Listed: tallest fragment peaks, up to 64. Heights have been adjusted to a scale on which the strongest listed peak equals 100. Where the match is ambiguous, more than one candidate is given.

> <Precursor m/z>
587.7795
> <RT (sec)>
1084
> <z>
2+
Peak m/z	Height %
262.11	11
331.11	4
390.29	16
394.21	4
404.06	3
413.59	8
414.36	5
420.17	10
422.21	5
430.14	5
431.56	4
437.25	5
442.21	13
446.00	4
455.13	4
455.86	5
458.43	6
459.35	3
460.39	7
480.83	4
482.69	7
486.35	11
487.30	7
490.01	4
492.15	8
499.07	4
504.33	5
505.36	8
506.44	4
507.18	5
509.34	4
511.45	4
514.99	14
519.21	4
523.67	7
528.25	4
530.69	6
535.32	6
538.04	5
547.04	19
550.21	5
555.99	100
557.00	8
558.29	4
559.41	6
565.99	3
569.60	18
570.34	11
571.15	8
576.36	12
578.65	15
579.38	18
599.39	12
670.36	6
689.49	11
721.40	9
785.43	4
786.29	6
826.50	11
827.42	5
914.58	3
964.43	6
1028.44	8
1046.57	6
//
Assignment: GGSM(+15.99)HIADKDK
Reliability: 99%
Mods: oxidation on M4
Elemental formula: C47H79N15O18S
Calculated mass: 1173.5448 Da
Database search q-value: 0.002
Stretches of unproven order: G1-M4
Explained peaks: 262.11 = y_2, 331.11 = b_4-H2O, 390.29 = y_3, 486.35 = b_5, 505.36 = y_4, 514.99 = b_10++, 558.29 = y_5-H2O, 576.36 = y_5, 578.65 = precursor-H2O++, 599.39 = b_6, 670.36 = b_7, 689.49 = y_6, 785.43 = b_8, 826.50 = y_7, 827.42 = y_7 isotope, 1028.44 = b_10

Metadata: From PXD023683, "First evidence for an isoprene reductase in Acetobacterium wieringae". Experimental condition: organism: enrichment culture (Acetobacterium wieringae and Comamonas sp.); material: cells; medium: H2/bicarbonate minimal medium; treatment: no isoprene; time: 10 days. Digest: trypsin. MS/MS on Orbitrap Fusion Lumos, fragmentation by HCD. Fragments were measured at unit resolution, so match them within 0.5 m/z.